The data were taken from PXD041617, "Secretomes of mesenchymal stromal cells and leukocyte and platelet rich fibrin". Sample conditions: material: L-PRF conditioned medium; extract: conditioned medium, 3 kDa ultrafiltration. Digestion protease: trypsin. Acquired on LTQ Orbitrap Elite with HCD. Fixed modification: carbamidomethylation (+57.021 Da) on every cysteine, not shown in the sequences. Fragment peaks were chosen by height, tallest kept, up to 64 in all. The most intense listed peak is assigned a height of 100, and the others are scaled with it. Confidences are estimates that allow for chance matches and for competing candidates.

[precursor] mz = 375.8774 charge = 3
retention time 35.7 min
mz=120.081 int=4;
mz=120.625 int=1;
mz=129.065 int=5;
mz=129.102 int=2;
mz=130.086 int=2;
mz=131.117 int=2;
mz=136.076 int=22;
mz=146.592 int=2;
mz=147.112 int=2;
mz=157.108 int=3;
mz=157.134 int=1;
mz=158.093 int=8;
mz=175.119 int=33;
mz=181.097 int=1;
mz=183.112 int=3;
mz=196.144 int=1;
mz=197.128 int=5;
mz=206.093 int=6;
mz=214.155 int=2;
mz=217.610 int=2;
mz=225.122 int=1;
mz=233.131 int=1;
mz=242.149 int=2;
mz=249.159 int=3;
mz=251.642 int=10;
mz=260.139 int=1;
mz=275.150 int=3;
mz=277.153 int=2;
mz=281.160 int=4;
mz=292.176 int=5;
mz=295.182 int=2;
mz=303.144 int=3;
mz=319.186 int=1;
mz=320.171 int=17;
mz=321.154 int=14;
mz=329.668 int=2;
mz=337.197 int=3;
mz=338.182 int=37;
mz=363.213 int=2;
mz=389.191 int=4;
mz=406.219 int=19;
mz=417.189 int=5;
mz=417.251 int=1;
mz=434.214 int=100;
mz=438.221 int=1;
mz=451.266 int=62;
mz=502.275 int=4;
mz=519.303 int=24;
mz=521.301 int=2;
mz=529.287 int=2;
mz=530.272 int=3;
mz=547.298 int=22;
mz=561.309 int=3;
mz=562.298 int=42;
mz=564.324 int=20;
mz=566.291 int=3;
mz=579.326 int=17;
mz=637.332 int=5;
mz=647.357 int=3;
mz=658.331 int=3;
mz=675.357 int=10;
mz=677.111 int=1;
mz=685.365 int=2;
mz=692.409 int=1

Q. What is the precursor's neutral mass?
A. 1124.610 Da, where the mass equals 3 times (m/z − 1.00728).

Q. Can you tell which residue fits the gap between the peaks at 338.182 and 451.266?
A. It works out to 113.084, which fits leucine or isoleucine (L/I) (residue mass 113.084).

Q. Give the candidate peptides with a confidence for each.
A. RYNLQIYR - 99%

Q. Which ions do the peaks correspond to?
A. immonium Y at 136.076, y1-H2O+ at 157.108, y1-NH3+ at 158.093, y1+ at 175.119, LQ-CO internal at 214.155, b3++ at 217.610, LQ internal at 242.149, IY-CO internal at 249.159, IY internal at 277.153, a2+ at 292.176, b2-NH3+ at 303.144, b2+ at 320.171, y2-NH3+ at 321.154, b5-NH3++ at 329.668, y2+ at 338.182, a3+ at 406.219, b3-NH3+ at 417.189, b3+ at 434.214, y3+ at 451.266, a4+ at 519.303, b4-H2O+ at 529.287, b4-NH3+ at 530.272, b4+ at 547.298, y4-NH3+ at 562.298, y4+ at 579.326, a5+ at 647.357, b5-NH3+ at 658.331, b5+ at 675.357, y5+ at 692.409

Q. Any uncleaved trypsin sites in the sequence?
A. Uncut after R1; total 1.

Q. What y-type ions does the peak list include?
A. y1, y2, y3, y4 and y5.

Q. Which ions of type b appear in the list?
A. b2, b3, b4 and b5.

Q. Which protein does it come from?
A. SLAM family member 5 (CD84, Q9UIB8), residues 123 to 130.